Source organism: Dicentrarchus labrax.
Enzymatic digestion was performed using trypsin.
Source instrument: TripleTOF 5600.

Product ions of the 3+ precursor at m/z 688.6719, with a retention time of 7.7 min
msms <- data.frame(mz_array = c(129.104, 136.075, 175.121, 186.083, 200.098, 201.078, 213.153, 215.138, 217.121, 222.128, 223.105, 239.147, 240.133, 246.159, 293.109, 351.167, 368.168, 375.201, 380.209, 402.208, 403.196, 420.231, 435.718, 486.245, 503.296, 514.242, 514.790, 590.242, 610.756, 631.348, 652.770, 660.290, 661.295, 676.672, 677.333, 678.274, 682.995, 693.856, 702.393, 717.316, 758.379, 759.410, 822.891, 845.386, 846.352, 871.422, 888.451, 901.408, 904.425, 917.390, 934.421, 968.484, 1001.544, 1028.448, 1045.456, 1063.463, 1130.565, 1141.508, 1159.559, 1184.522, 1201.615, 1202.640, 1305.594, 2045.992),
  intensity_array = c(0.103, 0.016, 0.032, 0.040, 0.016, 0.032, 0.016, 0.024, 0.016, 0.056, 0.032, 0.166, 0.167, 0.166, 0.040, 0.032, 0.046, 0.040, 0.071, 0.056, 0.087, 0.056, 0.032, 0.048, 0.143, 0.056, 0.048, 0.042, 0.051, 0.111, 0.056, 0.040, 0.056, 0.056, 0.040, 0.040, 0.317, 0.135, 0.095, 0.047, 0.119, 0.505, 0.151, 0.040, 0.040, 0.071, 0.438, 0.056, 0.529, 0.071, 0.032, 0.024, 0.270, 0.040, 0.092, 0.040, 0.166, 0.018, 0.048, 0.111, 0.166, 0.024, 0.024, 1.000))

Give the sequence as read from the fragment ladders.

The neutral mass calculated from the precursor m/z 688.6719 and charge 3+ is 2062.994 Da.

y ions read from the C-terminal end; the starting point is water plus a proton (19.018):
y1 175.121: +156.103 = R
y2 246.159: +71.038 = A
y3 375.201: +129.042 = E
y4 503.296: +128.095 = K
y5 631.348: +128.052 = Q
y6 702.393: +71.045 = A
y7 759.410: +57.017 = G
y8 888.451: +129.041 = E
y9 1001.544: +113.093 = L/I
y11 1201.615: +200.071 = tentatively A + E, order unknown
From the final y ion to the full peptide (MH+): 862.39 = an unresolved gap

Here is the b series, read from the N-terminus and starting from a proton (1.007):
b 420.231: +419.224 = an unresolved gap
b 934.421: +514.190 = an unresolved gap
b 1063.463: +129.042 = E
b 1305.594: +242.131 = tentatively E + L/I, or K + N, order unknown

The complement of y 1201.615 lies 443.16 from b 420.231: an unresolved gap
The complement of y 1201.615 lies 71.03 from b 934.421: A

From these steps alone: {419.224}{443.16}AELEGAQKEAR. Each L may be isoleucine.

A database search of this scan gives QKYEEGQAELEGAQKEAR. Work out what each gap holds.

QKY accounts for the 419.224 gap (calc. 419.217).
EEGQ accounts for the 443.16 gap (calc. 443.165).
Its calculated mass is 2062.992 Da, and the precursor gives 2062.994.

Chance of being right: 99%
Annotation:
mz,ion
136.075,Y immonium
175.121,y1
239.147,b2-H2O
240.133,b2-NH3
246.159,y2
368.168,b6^2+
375.201,y3
380.209,y7^2+
402.208,b3-H2O
403.196,b3-NH3
420.231,b3
435.718,y8-H2O^2+
503.296,y4
631.348,y5
660.290,b5-H2O
661.295,b5-NH3
682.995,p-NH3^3+
693.856,y13^2+
702.393,y6
717.316,b6-H2O
758.379,y14^2+
759.410,y7
822.891,y15^2+
845.386,b7-H2O
846.352,b7-NH3
871.422,y8-NH3
888.451,y8
901.408,b16-NH3^2+
904.425,y16^2+
917.390,b8-NH3
934.421,b8
968.484,y17^2+
1001.544,y9
1045.456,b9-H2O
1063.463,b9
1130.565,y10
1201.615,y11
1305.594,b11